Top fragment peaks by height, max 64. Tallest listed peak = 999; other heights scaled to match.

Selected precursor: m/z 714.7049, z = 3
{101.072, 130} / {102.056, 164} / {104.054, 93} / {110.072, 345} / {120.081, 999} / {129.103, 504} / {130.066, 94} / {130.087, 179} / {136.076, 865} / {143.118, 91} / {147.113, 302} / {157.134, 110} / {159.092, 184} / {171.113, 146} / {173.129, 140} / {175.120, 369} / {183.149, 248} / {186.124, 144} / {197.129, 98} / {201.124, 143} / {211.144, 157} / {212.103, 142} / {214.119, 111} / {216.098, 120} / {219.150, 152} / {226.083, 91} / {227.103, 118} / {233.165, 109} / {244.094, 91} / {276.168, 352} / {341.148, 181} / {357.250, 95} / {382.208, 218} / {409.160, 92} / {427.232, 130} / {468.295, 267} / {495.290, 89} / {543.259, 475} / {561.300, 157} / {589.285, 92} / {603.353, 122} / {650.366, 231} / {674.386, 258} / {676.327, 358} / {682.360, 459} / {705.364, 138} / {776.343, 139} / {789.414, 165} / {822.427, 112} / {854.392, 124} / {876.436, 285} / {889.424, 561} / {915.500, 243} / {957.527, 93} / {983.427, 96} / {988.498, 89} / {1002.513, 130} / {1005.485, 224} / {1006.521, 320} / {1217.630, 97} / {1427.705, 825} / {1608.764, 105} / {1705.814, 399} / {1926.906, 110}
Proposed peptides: {"HIGTALGLSSSIESIDVADTR": "90%"}
PTMs: none | Elemental formula: C90H152N26O34 | Error: -1.7 ppm | Matched intensity: 21% | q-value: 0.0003 | Source protein: Leucine-rich repeat protein (LRRP) (Tb11.01.5250, Q382G9) | Position in protein: 233-253 | Species: Trypanosoma brucei | Measured neutral mass: 2141.093 Da | Residues the ladder does not order: H1-G7, L8-I12, V17-D19
Peaks accounted for: 175.120 -> y(1) | 276.168 -> y(2) | 561.300 -> y(5) | 676.327 -> y(6) | 789.414 -> y(7) | 876.436 -> y(8) | 1005.485 -> y(9) | 650.366 -> b(7) | 1006.521 -> b(11)-H2O | 102.056 -> E immonium | 110.072 -> H immonium

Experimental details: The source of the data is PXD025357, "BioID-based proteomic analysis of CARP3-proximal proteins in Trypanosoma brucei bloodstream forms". The sample material stems from Trypanosoma brucei. The sample: material: cells; time: bloodstream form. Digestion enzyme: trypsin. Recorded on Q Exactive. Peaks come from MaxQuant's processed lists, in which most multiply charged fragments are given as 1+.